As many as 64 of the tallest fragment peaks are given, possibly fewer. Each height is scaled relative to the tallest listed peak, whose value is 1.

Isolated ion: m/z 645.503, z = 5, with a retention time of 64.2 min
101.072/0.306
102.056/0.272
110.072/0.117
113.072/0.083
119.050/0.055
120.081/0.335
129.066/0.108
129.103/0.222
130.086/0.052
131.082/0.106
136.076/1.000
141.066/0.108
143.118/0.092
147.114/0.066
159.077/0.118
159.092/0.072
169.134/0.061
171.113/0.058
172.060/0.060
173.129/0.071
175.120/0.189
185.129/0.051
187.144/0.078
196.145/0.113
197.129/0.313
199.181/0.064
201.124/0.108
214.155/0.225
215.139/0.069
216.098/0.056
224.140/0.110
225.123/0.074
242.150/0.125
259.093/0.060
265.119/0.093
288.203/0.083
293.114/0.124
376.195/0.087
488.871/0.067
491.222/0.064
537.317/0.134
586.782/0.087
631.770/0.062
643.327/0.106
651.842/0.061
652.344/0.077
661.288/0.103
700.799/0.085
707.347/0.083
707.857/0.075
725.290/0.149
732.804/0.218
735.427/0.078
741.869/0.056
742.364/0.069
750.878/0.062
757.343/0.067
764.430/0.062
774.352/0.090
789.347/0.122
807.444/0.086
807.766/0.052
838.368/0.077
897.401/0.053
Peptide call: QLYEEEIRELQSQISDTSVVLSM[Oxidation]DNSR with a calcium ion in place of two protons (+37.947 Da); the site is not settled
Confidence: low
Observed mass: 3222.479 Da
Peak identities: 101.072 = a(1) | 102.056 = imm. E | 136.076 = imm. Y | 173.129 = int IS-CO | 175.120 = y(1) | 201.124 = int IS | 214.155 = a(2) | 216.098 = int QS | 224.140 = b(2)-H2O | 225.123 = b(2)-NH3 | 242.150 = b(2) | 259.093 = int EE | 265.119 = int YE-CO | 293.114 = int YE | 376.195 = y(3) | 491.222 = y(4) | 586.782 = b(9)-H2O++ | 643.327 = b(10)-H2O++ | 661.288 = y(6)-CH4SO | 700.799 = y(13)-CH4SO++ | 725.290 = y(6) | 732.804 = y(13)++ | 750.878 = b(12)-H2O++ | 757.343 = y(14)-CH4SO++ | 789.347 = y(14)++ | 838.368 = y(7)

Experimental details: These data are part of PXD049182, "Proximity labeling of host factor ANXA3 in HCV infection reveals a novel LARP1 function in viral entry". Enzyme: trypsin. Acquired on Q Exactive with HCD.